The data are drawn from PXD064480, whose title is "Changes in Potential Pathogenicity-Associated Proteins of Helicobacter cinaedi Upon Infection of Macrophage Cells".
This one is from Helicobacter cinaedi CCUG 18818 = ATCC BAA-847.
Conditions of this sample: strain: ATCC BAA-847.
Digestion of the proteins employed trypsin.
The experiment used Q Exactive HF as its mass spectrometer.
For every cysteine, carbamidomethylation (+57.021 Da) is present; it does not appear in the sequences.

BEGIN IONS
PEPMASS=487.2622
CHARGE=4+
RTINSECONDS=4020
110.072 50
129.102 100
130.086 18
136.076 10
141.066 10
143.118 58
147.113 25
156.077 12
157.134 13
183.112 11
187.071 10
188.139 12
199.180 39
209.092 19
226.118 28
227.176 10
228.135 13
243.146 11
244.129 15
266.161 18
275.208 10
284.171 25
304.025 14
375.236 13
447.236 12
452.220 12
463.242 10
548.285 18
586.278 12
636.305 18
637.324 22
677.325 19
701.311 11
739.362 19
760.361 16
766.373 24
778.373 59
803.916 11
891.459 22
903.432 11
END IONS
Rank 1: ILNKDDIDKITETYHK
Confidence: 99%
Other possibilities: -
Chemical formula: C86H140N22O29 | Monoisotopic mass: 1945.0157 Da | Explained intensity: 60% | From protein: site-specific DNA-methyltransferase (adenine-specific) (HCBAA847_2281, A0AAI8MQF9) | Location: 400-415
Interpreted peaks: 147.113 [y1]; 284.171 [y2]; 447.236 [y3]; 548.285 [y4]; 677.325 [y5]; 778.373 [y6]; 891.459 [y7]; 739.362 [y12++]; 227.176 [b2]; 129.102 [y1-H2O]; 130.086 [y1-NH3]; 266.161 [y2-H2O]; 760.361 [y6-H2O]; 199.180 [a2]; 228.135 [int LN]; 243.146 [int NK]; 244.129 [int KD]; 110.072 [H immonium]; 136.076 [Y immonium]